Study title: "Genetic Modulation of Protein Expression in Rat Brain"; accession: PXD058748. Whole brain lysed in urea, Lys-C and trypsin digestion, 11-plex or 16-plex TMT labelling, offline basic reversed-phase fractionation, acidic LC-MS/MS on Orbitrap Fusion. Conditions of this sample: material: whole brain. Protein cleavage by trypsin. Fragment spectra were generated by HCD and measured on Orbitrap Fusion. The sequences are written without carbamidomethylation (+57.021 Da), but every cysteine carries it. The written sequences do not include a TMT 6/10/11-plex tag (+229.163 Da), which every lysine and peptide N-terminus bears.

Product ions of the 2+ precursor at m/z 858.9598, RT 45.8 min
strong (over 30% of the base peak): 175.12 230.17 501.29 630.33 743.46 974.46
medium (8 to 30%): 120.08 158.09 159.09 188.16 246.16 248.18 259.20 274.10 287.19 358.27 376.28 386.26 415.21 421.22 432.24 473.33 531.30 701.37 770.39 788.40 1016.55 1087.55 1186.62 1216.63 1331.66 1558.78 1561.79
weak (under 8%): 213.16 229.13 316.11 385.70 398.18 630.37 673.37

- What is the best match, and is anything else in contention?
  {"GVDEASADLVVWAR": 0.99}

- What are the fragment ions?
  y1 at 175.12 | y2 at 246.16 | y3 at 432.24 | y4 at 531.30 | y5 at 630.37 | y6 at 743.46 | y9 at 1016.55 | y11 at 1216.63 | y12 at 1331.66 | b1 at 287.19 | b2 at 386.26 | b3 at 501.29 | b4 at 630.33 | b5 at 701.37 | b6 at 788.40 | b8 at 974.46 | b9 at 1087.55 | b10 at 1186.62 | y1-NH3 at 158.09 | y2-NH3 at 229.13 | y3-NH3 at 415.21 | b6-H2O at 770.39 | a1 at 259.20 | a2 at 358.27 | a5 at 673.37 | LV internal at 213.16 | SAD internal at 274.10 | DEA internal at 316.11 | immonium W at 159.09 | tag ion at 230.17

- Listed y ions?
  y1, y2, y3, y4, y5, y6, y9, y11 and y12.

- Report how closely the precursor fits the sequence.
  The calculated m/z comes out at 858.9595, for an error of +0.3 ppm.